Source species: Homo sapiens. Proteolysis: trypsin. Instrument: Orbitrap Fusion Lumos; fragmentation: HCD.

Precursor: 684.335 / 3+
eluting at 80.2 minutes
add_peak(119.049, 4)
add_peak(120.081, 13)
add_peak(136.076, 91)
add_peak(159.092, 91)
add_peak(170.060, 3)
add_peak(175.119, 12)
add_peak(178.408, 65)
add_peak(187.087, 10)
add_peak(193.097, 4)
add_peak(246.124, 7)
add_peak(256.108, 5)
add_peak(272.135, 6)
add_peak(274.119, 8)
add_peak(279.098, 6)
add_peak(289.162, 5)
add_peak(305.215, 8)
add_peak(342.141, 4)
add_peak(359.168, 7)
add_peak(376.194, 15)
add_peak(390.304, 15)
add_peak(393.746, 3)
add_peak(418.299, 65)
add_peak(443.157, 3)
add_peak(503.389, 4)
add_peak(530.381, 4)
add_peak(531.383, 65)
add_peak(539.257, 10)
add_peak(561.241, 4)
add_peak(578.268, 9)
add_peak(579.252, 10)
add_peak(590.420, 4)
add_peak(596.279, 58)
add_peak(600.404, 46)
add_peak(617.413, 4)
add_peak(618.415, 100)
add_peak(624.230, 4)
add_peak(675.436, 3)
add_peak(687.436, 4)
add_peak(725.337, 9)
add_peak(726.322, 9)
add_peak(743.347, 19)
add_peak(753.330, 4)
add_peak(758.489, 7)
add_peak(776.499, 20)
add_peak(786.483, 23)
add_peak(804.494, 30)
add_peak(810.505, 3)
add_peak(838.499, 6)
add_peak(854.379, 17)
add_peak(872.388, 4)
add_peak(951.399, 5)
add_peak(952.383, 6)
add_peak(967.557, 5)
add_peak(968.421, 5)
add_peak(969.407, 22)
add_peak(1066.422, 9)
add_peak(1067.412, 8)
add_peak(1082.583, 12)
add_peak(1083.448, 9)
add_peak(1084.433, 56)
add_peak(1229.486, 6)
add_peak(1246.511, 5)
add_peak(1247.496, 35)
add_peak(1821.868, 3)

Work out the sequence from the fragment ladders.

The precursor appears at m/z 684.335 with charge 3+; its neutral mass is 2049.983 Da.

Series: y; read from: C-terminus; start: water plus a proton (19.018):
y1 175.119: +156.101 = R
y2 289.162: +114.043 = N
y3 376.194: +87.032 = S
y4 539.257: +163.063 = Y
y5 596.279: +57.022 = G
y6 743.347: +147.068 = F
y7 872.388: +129.041 = E
y8 969.407: +97.019 = N(-17.03)
y9 1084.433: +115.026 = D
y10 1247.496: +163.063 = Y
Subtract the last y ion from the whole peptide (MH+): 803.49 = an unresolved gap

With a proton (1.007) as the starting point, the b ladder from the N-terminus reads:
b1 418.299: +417.292 = L/I with the terminal +304.21
b2 531.383: +113.084 = L/I
b3 618.415: +87.032 = S
b4 804.494: +186.079 = W
b5 967.557: +163.063 = Y
b6 1082.583: +115.026 = D

Matched peptide: [TMTpro]-LISWYDN[Ammonia-loss]EFGYSNR. Calculated mass: 2049.976 Da. The masses do not tell L from I, so that choice is not read from the ladders.

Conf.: 0.90
Fragment ions: Imm-F = 120.081, Imm-Y = 136.076, Imm-W = 159.092, y_1 = 175.119, int. SW-28 = 246.124, int. SW-18 = 256.108, y_2-17 = 272.135, int. SW = 274.119, int. YD = 279.098, y_2 = 289.162, tag ion = 305.215, y_3-17 = 359.168, y_3 = 376.194, a_1 = 390.304, b_1 = 418.299, a_2 = 503.389, b_2 = 531.383, y_4 = 539.257, y_5-18 = 578.268, y_5-17 = 579.252, a_3 = 590.420, y_5 = 596.279, b_3-18 = 600.404, b_3 = 618.415, y_6-18 = 725.337, y_6-17 = 726.322, y_6 = 743.347, a_4 = 776.499, b_4-18 = 786.483, b_4 = 804.494, y_7-18 = 854.379, y_7 = 872.388, y_8-18 = 951.399, y_8-17 = 952.383, b_5 = 967.557, y_8 = 969.407, y_9-18 = 1066.422, y_9-17 = 1067.412, b_6 = 1082.583, y_9 = 1084.433, y_10-18 = 1229.486, y_10 = 1247.496